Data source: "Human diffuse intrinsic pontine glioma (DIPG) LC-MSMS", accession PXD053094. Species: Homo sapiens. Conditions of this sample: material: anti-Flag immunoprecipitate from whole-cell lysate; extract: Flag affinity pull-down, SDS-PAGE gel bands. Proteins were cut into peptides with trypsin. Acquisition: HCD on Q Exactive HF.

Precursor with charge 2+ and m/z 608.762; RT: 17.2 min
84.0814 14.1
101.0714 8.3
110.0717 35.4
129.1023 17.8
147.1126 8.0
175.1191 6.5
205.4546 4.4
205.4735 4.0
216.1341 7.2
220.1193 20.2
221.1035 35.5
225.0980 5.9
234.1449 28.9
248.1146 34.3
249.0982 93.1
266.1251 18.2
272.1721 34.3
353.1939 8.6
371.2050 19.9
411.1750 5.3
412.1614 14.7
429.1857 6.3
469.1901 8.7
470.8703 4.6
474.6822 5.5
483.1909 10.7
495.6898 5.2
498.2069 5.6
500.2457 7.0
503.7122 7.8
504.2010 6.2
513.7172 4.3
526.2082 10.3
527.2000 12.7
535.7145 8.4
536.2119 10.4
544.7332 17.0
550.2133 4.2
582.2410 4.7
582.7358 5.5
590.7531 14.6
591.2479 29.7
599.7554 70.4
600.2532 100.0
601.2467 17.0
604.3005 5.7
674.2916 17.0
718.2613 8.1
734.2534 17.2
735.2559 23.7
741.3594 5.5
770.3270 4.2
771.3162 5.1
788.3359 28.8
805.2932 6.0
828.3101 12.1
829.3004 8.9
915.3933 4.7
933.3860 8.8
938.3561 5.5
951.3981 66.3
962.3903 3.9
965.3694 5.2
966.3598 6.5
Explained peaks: 84.0814 K-17 immonium | 101.0714 a1 | 110.0717 H immonium | 129.1023 y1-18 | 147.1126 y1 | 216.1341 y2-18 | 225.0980 HS internal | 234.1449 y2 | 248.1146 b2-18 | 249.0982 b2-17 | 266.1251 b2 | 353.1939 y3-18 | 371.2050 y3 | 411.1750 b3-18 | 412.1614 b3-17 | 429.1857 b3 | 483.1909 b7-18^2 | 500.2457 y4 | 526.2082 b4-17 | 527.2000 b8-17^2 | 535.7145 b8^2 | 536.2119 b8^2 iso1 | 544.7332 y8^2 | 599.7554 prec-18^2 | 600.2532 prec-17^2 | 674.2916 y5 | 770.3270 y6-18 | 771.3162 y6-17 | 788.3359 y6 | 828.3101 b6-18 | 829.3004 b6-17 | 933.3860 y7-18 | 951.3981 y7 | 965.3694 b7-18 | 966.3598 b7-17
Suggested sequence: QHYNC[+71.0371]EHSK (confidence 90%)
Elemental formula: C50H73N17O17S; Monoisotopic mass: 1215.5091 Da; Intensity explained: 70%; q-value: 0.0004; Taxon: Homo sapiens; Precursor neutral mass: 1215.509 Da; Order taken from the database: none